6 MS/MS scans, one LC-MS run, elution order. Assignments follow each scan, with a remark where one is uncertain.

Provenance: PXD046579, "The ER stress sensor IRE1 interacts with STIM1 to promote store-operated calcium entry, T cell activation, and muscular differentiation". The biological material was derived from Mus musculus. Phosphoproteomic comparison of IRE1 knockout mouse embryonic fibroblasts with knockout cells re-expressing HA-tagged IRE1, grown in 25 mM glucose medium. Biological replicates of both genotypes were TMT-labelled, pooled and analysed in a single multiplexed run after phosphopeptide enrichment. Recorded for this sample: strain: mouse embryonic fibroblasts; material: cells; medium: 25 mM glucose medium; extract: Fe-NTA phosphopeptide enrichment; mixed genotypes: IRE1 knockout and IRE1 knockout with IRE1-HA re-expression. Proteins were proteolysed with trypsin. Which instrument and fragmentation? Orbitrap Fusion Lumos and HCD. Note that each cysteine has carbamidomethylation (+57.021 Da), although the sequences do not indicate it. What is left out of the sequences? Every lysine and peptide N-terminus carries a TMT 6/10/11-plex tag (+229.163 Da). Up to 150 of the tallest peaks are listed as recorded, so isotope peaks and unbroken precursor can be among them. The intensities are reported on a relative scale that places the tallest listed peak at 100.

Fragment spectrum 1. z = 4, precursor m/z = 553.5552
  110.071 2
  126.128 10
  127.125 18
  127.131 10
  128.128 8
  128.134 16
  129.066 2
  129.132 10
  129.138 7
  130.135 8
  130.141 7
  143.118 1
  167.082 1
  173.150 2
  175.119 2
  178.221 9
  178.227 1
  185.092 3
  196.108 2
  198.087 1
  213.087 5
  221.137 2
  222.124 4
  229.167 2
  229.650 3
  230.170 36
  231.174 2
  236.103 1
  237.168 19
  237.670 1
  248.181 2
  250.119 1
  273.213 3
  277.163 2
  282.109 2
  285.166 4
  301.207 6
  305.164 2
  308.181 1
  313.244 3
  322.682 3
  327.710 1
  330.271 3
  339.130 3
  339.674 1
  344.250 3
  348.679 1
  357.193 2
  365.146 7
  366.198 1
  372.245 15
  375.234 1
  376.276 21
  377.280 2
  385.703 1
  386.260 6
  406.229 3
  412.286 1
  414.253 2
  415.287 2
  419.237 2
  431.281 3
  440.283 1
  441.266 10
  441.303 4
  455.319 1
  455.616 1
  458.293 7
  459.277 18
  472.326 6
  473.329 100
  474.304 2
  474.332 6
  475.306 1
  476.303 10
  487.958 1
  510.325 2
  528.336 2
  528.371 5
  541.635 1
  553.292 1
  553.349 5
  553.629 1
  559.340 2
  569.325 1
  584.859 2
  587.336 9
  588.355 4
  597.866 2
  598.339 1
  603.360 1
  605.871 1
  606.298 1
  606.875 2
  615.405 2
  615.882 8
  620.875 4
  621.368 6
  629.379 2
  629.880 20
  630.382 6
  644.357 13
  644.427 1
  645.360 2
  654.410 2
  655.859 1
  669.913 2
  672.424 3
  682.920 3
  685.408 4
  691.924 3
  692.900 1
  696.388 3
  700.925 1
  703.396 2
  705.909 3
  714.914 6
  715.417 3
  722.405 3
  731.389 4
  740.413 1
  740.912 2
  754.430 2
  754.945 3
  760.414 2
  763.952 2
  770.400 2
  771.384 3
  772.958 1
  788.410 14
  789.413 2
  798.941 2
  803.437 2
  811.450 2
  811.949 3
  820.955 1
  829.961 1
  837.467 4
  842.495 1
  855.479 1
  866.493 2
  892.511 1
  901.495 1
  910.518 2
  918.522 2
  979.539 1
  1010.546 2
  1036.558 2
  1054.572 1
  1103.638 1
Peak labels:
y1+ +K	376.276
y2+ +P	473.329
y2++	237.168
y3+ +D	588.355
y4+ +P	685.408
y7++ +KTS(+79.97)	655.859
y9++ +GL	740.912
b1+ +A	301.207
b2+ +A	372.245
b3+ +S	459.277
b4+ +Q	587.336
b5+ +G	644.357
b6+ +S	731.389
b7+ +G	788.410
b8+ +L	901.495
b9++ +K	629.880
y2-H2O+	455.319
y5-H3PO4+	754.430
y6-H3PO4+	855.479
y7-H3PO4++	606.875
y8-H2O++	703.396
y9-H3PO4++	691.924
y11-H3PO4++	763.952
b3-H2O+	441.266
b4-H2O+	569.325
b7-H2O+	770.400
b7-NH3+	771.384
b9-H2O++	620.875
b9-NH3++	621.368
b11-H3PO4++	714.914
b13-H3PO4++	820.955
a1+	273.213
a2+	344.250
a3+	431.281
a4+	559.340
a7+	760.414
PD-CO internal	185.092
PD internal	213.087
GLK internal	528.371
SGLK internal	615.405
tag ion	230.170
tag reporter	126.128
tag reporter	127.125
tag reporter	127.131
tag reporter	128.128
tag reporter	128.134
tag reporter	129.132
tag reporter	129.138
tag reporter	130.135
tag reporter	130.141
tag ion isotope	231.174
y2++ isotope	237.670
y1+ isotope	377.280
y2+ isotope	474.332
b9++ isotope	630.382
b5+ isotope	645.360
b11-H3PO4++ isotope	715.417
b7+ isotope	789.413
Candidate peptides:
1. AASQGSGLKTS(+79.97)PDPK	highly likely, 90%
2. AASQGSGLKT(+79.97)SPDPK	less likely, 10%
Too few site-determining ions to place the modification firmly.
Theoretical neutral mass: 2210.1916 Da
Bonds covered: 13 of 14
Taxon: Mus musculus
Observed mass: 2210.192 Da
Order not shown by the fragments: T10-S11

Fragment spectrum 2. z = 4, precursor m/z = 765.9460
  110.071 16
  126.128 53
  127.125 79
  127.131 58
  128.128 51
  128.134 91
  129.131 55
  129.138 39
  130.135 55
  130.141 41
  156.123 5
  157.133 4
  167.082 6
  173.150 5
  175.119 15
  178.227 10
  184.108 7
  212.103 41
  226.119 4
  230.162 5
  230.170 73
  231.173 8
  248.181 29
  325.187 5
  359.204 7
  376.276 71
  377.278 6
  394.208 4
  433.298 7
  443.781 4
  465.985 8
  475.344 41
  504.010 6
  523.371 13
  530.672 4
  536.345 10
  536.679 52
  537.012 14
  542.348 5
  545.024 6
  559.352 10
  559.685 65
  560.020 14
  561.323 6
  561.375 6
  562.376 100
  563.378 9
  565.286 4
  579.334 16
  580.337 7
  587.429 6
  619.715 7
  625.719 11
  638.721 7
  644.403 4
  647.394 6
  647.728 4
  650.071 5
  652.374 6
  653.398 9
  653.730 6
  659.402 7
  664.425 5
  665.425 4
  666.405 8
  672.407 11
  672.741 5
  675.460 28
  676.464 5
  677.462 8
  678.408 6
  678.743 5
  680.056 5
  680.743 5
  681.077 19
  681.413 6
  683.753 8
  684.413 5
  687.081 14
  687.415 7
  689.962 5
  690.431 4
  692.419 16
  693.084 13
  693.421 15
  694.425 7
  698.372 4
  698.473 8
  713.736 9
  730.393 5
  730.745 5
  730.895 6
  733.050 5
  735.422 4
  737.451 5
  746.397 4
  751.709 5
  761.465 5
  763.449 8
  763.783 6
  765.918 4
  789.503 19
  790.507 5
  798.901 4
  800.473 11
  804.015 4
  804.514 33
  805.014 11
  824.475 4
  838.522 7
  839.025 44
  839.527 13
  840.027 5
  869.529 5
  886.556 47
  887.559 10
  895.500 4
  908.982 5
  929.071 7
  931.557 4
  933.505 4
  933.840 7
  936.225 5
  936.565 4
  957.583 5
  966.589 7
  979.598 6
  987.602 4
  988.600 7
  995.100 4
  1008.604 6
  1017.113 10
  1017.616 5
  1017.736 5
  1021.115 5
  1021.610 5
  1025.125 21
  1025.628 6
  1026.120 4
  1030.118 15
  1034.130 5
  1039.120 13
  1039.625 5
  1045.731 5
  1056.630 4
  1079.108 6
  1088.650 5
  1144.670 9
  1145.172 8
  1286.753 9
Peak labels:
y1+ +K	376.276
y2+ +V	475.344
y3+ +S	562.376
y4+ +I	675.460
y5+ +N	789.503
y6+ +P	886.556
y6++	443.781
y7+ +T	987.602
y8+ +T	1088.650
y10+ +PT	1286.753
b1+ +K	587.429
b3+ +TK	1045.731
b3++	523.371
b6++ +PPR	698.473
b6+++	465.985
b8++ +PD	804.514
b8+++	536.679
y6-NH3+	869.529
b6-NH3++	689.962
b9-H3PO4++	839.025
b12-H3PO4++	988.600
b13-H3PO4++	1039.120
b13-H2O++	1079.108
b15-H3PO4++	1144.670
a3+	1017.736
PN-CO internal	184.108
PN internal	212.103
PNI internal	325.187
tag ion	230.170
tag reporter	126.128
tag reporter	127.125
tag reporter	127.131
tag reporter	128.128
tag reporter	128.134
tag reporter	129.131
tag reporter	129.138
tag reporter	130.135
tag reporter	130.141
tag ion isotope	231.173
y1+ isotope	377.278
b8+++ isotope	537.012
y3+ isotope	563.378
y4+ isotope	676.464
y5+ isotope	790.507
b8++ isotope	805.014
b9-H3PO4++ isotope	839.527
b9-H3PO4++ 2nd isotope	840.027
y6+ isotope	887.559
b13-H3PO4++ isotope	1039.625
b15-H3PO4++ isotope	1145.172
Candidate peptides:
1. KTKPPRPDS(+79.97)PTTTPNISVK	almost certain, 99%
Theoretical neutral mass: 3059.7556 Da
Bonds covered: 13 of 18
Taxon: Mus musculus
Observed mass: 3059.755 Da
Order not shown by the fragments: T2-K3, P4-R6, P7-D8, P10-T11

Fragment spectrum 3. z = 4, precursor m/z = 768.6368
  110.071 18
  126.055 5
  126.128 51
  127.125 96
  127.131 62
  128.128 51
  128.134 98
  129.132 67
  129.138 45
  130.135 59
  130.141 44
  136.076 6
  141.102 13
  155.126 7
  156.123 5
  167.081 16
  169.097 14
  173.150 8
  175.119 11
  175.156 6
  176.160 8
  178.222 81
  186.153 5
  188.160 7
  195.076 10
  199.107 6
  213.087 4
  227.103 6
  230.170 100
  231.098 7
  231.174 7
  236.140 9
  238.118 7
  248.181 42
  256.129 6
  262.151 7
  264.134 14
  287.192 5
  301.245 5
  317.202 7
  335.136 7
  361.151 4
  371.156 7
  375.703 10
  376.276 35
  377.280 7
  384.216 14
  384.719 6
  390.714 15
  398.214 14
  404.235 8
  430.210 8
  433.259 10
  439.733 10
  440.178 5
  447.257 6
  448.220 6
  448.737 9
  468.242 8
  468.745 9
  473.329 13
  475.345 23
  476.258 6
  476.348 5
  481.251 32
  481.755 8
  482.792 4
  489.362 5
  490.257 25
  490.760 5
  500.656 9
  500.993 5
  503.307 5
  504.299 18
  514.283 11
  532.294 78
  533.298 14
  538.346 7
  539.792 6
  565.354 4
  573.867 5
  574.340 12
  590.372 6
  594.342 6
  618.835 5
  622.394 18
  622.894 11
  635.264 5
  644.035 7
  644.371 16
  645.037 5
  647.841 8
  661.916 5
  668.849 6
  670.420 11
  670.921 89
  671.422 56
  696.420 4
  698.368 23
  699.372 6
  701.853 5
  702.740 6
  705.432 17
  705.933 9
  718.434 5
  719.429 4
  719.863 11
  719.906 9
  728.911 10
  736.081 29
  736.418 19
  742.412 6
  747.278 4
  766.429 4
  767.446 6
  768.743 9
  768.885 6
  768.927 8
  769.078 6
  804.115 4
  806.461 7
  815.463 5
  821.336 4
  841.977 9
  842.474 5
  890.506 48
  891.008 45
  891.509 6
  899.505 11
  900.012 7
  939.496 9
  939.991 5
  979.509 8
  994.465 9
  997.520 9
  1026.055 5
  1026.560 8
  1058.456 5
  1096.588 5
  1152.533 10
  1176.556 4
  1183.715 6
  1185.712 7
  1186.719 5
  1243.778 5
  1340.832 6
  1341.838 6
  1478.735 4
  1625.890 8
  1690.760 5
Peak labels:
y1+ +K	376.276
y2+ +V	475.345
y3+ +D	590.372
y4+ +Q	718.434
y5++ +K	538.346
y6++ +A	573.867
y7+ +P	1243.778
y7++	622.394
y8+ +P	1340.832
y8++	670.921
y13++	939.496
b1+ +S	317.202
b2+ +S	404.235
b3+ +Q	532.294
y6-NH3++	565.354
y8-H2O++	661.916
y9-H3PO4++	705.432
y11-H3PO4++	806.461
y12-H3PO4++	841.977
y13-H3PO4++	890.506
b3-H2O+	514.283
b5-H3PO4+	698.368
b8-H3PO4+	997.520
b9-H3PO4+	1096.588
b9-H2O+	1176.556
a3+	504.299
PAS-H2O internal	238.118
PAS internal	256.129
PASD internal	371.156
tag ion	230.170
tag reporter	126.128
tag reporter	127.125
tag reporter	127.131
tag reporter	128.128
tag reporter	128.134
tag reporter	129.132
tag reporter	129.138
tag reporter	130.135
tag reporter	130.141
tag ion isotope	231.174
y1+ isotope	377.280
y2+ isotope	476.348
b3+ isotope	533.298
y7++ isotope	622.894
y8++ isotope	671.422
b5-H3PO4+ isotope	699.372
y9-H3PO4++ isotope	705.933
y12-H3PO4++ isotope	842.474
y13-H3PO4++ isotope	891.008
y13-H3PO4++ 2nd isotope	891.509
y13++ isotope	939.991
y8+ isotope	1341.838
Candidate peptides:
1. SSQPS(+79.97)PTTVPASDS(+79.97)PPAKQDVK	highly likely, 95%
Theoretical neutral mass: 3070.5234 Da
Bonds covered: 12 of 21
Taxon: Mus musculus
Observed mass: 3070.518 Da
Order not shown by the fragments: P4-V9, P10-S14

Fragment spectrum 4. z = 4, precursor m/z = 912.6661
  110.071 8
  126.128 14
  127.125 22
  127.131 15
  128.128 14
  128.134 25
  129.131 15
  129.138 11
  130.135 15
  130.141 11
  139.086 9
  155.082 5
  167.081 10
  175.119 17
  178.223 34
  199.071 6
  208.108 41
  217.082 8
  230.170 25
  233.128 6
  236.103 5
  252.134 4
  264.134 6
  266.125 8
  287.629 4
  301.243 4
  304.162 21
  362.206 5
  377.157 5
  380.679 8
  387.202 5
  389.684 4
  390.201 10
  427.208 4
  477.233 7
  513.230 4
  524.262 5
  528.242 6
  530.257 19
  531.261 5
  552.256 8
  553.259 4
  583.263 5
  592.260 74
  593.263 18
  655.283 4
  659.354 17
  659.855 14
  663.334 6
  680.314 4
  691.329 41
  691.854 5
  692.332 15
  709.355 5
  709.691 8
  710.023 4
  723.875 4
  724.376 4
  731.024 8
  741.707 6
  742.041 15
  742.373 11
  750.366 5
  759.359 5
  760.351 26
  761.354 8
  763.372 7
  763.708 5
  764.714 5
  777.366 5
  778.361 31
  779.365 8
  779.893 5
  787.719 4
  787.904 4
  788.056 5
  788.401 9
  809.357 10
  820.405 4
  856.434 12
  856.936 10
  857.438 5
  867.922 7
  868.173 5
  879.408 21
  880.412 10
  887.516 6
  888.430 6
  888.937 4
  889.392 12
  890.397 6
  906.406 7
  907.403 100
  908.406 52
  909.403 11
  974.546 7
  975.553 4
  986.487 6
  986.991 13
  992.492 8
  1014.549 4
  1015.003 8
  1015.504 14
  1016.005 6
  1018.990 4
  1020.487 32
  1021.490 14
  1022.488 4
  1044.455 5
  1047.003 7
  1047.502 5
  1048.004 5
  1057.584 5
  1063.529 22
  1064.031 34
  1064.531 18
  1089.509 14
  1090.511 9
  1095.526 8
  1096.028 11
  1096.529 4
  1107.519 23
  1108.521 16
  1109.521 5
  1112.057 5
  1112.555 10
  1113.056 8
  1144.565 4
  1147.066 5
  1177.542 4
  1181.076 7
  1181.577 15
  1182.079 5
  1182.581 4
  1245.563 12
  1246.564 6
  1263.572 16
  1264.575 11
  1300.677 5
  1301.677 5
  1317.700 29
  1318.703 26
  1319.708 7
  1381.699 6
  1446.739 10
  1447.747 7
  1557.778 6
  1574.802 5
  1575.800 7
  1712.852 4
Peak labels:
y1+ +R	175.119
y2+ +E	304.162
y4+ +PE	530.257
y5+ +K	887.516
y6+ +S	974.546
y9+ +PYM(+15.99)	1381.699
y12++ +HQE	888.430
y15++ +GPY	1047.003
y16++ +P	1095.526
b1+ +C	390.201
b2+ +S	477.233
b3+ +D	592.260
b4+ +V	691.329
b5+ +S	778.361
b6+ +E	907.403
b7+ +L	1020.487
b8+ +S	1107.519
y4-NH3+	513.230
y7-CH4SO+	1057.584
y9-CH4SO+	1317.700
y10-CH4SO+	1446.739
y11-CH4SO+	1574.802
y12-CH4SO++	856.434
y15-CH4SO++	1015.003
y16-CH4SO++	1063.529
b5-H2O+	760.351
b6-H2O+	889.392
b8-H2O+	1089.509
b10-H3PO4+	1263.572
a1+	362.206
a4+	663.334
a5+	750.366
a6+	879.408
a7+	992.492
PG internal	155.082
SE-H2O internal	199.071
SE internal	217.082
PPG internal	252.134
HQ internal	266.125
PGPYH internal	552.256
PYHQE internal	655.283
PGPYHQ internal	680.314
imm H	110.071
tag ion	230.170
tag reporter	126.128
tag reporter	127.125
tag reporter	127.131
tag reporter	128.128
tag reporter	128.134
tag reporter	129.131
tag reporter	129.138
tag reporter	130.135
tag reporter	130.141
y4+ isotope	531.261
PGPYH internal isotope	553.259
b3+ isotope	593.263
b4+ isotope	692.332
b5-H2O+ isotope	761.354
b5+ isotope	779.365
y12-CH4SO++ isotope	856.936
y12-CH4SO++ 2nd isotope	857.438
a6+ isotope	880.412
y12++ isotope	888.937
b6-H2O+ isotope	890.397
b6+ isotope	908.406
b6+ 2nd isotope	909.403
y6+ isotope	975.553
y15-CH4SO++ isotope	1015.504
y15-CH4SO++ 2nd isotope	1016.005
b7+ isotope	1021.490
b7+ 2nd isotope	1022.488
y15++ isotope	1047.502
y15++ 2nd isotope	1048.004
y16-CH4SO++ isotope	1064.031
y16-CH4SO++ 2nd isotope	1064.531
b8-H2O+ isotope	1090.511
y16++ isotope	1096.028
y16++ 2nd isotope	1096.529
b8+ isotope	1108.521
b8+ 2nd isotope	1109.521
b10-H3PO4+ isotope	1264.575
y9-CH4SO+ isotope	1318.703
y9-CH4SO+ 2nd isotope	1319.708
y10-CH4SO+ isotope	1447.747
y11-CH4SO+ isotope	1575.800
Candidate peptides:
1. CSDVSELSSS(+79.97)PPGPYHQEPYM(+15.99)SKPEER	highly likely, 85%
2. CSDVSELSS(+79.97)SPPGPYHQEPYM(+15.99)SKPEER	less likely, 10%
Too few site-determining ions to place the modification firmly.
Theoretical neutral mass: 3646.6363 Da
Bonds covered: 17 of 26
Taxon: Mus musculus
Observed mass: 3646.635 Da
Order not shown by the fragments: S9-P11, G13-Y15, H16-E18, P19-M21, P24-E25

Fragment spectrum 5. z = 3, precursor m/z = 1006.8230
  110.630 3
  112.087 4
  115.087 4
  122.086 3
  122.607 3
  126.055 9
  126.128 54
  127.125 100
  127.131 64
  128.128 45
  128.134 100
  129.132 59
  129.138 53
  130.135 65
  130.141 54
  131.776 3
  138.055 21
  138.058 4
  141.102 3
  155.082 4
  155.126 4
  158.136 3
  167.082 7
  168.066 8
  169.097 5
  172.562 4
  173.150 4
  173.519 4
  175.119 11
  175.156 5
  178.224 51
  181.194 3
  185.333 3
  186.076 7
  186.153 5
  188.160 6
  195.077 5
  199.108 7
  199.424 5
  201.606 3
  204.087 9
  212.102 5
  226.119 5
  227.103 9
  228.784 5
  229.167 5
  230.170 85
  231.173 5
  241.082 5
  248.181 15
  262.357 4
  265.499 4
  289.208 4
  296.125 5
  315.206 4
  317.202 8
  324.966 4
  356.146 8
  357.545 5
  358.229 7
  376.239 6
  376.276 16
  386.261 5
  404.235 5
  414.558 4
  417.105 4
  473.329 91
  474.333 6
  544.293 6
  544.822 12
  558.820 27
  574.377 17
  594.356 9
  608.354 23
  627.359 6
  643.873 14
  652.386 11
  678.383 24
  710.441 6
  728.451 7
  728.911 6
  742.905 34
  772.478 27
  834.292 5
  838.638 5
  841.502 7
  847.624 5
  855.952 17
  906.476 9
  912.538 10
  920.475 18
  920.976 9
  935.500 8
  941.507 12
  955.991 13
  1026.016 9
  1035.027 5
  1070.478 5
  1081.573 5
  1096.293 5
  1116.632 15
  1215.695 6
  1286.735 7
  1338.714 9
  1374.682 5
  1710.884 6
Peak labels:
y1+ +K	376.276
y2+ +P	473.329
y3+ +T	574.377
y5+ +PT	772.478
b1+ +S	317.202
b2+ +S	404.235
b6+	1116.632
b6++	558.820
b7+ +V	1215.695
b7++	608.354
b8+ +A	1286.735
b8++	643.873
y6-H3PO4+	841.502
y7-H3PO4+	912.538
y11-H3PO4+	1338.714
b9-H3PO4++	678.383
b10-H3PO4++	742.905
b12-H3PO4+	1710.884
b12-H3PO4++	855.952
b13-H3PO4++	920.475
b14-H3PO4++	955.991
a1+	289.208
a2+	376.239
PT internal	199.108
EP internal	227.103
EPE internal	356.146
tag ion	230.170
tag reporter	126.128
tag reporter	127.125
tag reporter	127.131
tag reporter	128.128
tag reporter	128.134
tag reporter	129.132
tag reporter	129.138
tag reporter	130.135
tag reporter	130.141
tag ion isotope	231.173
y2+ isotope	474.333
b13-H3PO4++ isotope	920.976
Candidate peptides:
1. SSPKEEVAS(+79.97)EPEEAAS(+79.97)PTTPK	almost certain, 99%
Theoretical neutral mass: 3017.4492 Da
Bonds covered: 9 of 20
Taxon: Mus musculus
Observed mass: 3017.447 Da
Order not shown by the fragments: P3-E6, S9-S16, P17-T18

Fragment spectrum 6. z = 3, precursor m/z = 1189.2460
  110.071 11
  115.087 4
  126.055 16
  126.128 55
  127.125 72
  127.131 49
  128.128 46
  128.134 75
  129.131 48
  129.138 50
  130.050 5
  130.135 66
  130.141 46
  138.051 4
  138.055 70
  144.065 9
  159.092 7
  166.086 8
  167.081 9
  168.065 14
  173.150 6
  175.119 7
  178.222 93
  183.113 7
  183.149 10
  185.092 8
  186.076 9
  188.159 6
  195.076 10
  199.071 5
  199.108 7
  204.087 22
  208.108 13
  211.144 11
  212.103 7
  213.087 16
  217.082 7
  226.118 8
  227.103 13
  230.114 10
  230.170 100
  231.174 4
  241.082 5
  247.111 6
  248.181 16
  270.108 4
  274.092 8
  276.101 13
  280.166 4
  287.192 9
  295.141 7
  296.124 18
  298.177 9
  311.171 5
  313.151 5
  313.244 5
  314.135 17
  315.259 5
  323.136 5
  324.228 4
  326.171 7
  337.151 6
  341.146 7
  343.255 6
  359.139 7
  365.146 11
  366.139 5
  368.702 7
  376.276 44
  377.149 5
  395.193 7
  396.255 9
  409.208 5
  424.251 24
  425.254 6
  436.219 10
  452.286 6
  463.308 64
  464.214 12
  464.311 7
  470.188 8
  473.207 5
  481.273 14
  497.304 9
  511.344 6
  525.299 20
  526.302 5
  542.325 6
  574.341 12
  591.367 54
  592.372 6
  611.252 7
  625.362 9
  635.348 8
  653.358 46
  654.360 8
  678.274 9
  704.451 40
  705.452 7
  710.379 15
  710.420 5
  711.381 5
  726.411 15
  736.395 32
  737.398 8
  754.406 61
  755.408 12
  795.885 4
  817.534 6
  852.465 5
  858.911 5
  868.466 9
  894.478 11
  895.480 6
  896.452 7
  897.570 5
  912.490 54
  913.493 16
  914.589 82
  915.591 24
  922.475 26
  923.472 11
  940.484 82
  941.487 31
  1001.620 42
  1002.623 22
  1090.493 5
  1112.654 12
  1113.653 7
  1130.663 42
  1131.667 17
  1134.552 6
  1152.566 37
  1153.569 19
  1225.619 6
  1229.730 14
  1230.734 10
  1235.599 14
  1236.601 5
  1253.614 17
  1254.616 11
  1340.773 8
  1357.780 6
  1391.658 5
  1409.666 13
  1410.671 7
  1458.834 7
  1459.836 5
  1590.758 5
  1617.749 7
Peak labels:
y1+ +K	376.276
y2+ +S	463.308
y3+ +Q	591.367
y4+ +L	704.451
y5+ +L	817.534
y6+ +P	914.589
y7+ +S	1001.620
y8+ +E	1130.663
y9+ +V	1229.730
y10+ +Q	1357.780
y11+ +T	1458.834
b1+ +G	287.192
b2+ +H	424.251
b3+ +T	525.299
b4+ +Q	653.358
b5+ +T	754.406
b6+ +W	940.484
b8+ +PD	1152.566
b9+ +T	1253.614
y3-NH3+	574.341
y8-H2O+	1112.654
y10-NH3+	1340.773
b4-H2O+	635.348
b5-H2O+	736.395
b5-H2O++	368.702
b6-H2O+	922.475
b8-H2O+	1134.552
b9-H2O+	1235.599
b11-H3PO4+	1409.666
a2+	396.255
a3+	497.304
a4+	625.362
a5+	726.411
a6+	912.490
a9+	1225.619
SP-H2O internal	167.081
PL-CO internal	183.149
SP internal	185.092
DT-H2O internal	199.071
PE-CO internal	199.108
PL internal	211.144
TQ-H2O internal	212.103
PD internal	213.087
DT internal	217.082
PE internal	227.103
TQ internal	230.114
VM(+15.99) internal	247.111
M(+15.99)Q internal	276.101
SPL-H2O internal	280.166
PDT-H2O internal	296.124
SPL internal	298.177
PDT internal	314.135
PLL internal	324.228
PEV internal	326.171
M(+15.99)QT-H2O internal	359.139
M(+15.99)QT internal	377.149
PLLQ internal	452.286
PEVM(+15.99) internal	473.207
imm H	110.071
imm W	159.092
tag ion	230.170
tag reporter	126.128
tag reporter	127.125
tag reporter	127.131
tag reporter	128.128
tag reporter	128.134
tag reporter	129.131
tag reporter	129.138
tag reporter	130.135
tag reporter	130.141
tag ion isotope	231.174
b2+ isotope	425.254
y2+ isotope	464.311
b3+ isotope	526.302
y3+ isotope	592.372
b4+ isotope	654.360
y4+ isotope	705.452
b5-H2O+ isotope	737.398
b5+ isotope	755.408
a6+ isotope	913.493
y6+ isotope	915.591
b6-H2O+ isotope	923.472
b6+ isotope	941.487
y7+ isotope	1002.623
y8-H2O+ isotope	1113.653
y8+ isotope	1131.667
b8+ isotope	1153.569
y9+ isotope	1230.734
b9-H2O+ isotope	1236.601
b9+ isotope	1254.616
b11-H3PO4+ isotope	1410.671
y11+ isotope	1459.836
Candidate peptides:
1. GHTQTWPDTSS(+79.97)PEVM(+15.99)QTQVESPLLQSK	more likely than not, 75%
2. GHTQTWPDTS(+79.97)SPEVM(+15.99)QTQVESPLLQSK	less likely, 25%
Too few site-determining ions to place the modification firmly.
Taxon: Mus musculus
Observed mass: 3564.716 Da